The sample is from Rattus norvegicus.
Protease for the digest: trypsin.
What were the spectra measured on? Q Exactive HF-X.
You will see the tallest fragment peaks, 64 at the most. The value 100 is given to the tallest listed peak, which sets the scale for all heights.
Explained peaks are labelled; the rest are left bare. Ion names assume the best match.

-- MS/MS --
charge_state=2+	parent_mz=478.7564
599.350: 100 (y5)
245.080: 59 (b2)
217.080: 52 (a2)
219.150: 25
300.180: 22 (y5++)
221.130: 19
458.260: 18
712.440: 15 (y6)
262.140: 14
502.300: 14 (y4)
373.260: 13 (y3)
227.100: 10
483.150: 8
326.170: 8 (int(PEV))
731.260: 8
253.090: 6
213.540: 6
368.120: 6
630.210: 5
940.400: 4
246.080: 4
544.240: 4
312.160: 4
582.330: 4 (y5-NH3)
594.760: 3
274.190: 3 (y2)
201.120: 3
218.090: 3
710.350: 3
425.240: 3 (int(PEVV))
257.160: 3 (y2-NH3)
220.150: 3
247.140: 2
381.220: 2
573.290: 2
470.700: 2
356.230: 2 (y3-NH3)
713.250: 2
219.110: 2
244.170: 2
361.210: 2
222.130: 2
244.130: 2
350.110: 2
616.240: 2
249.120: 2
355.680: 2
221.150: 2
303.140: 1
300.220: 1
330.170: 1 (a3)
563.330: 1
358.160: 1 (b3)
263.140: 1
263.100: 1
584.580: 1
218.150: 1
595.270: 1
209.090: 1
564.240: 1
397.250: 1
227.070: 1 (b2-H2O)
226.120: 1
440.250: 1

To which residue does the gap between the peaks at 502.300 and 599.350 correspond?
The gap equals 97.050 and corresponds to proline (P), which has a residue mass of 97.053.

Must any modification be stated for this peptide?
None.

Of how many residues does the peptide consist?
A total of 8 residues.

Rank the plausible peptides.
DELPEVVR - 98%

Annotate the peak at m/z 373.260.
At m/z 373.260: y3, corresponding to the last 3 residues (VVR), charge 1+.

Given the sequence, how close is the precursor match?
Using the theoretical m/z of 478.7560, one obtains an error of +0.8 ppm.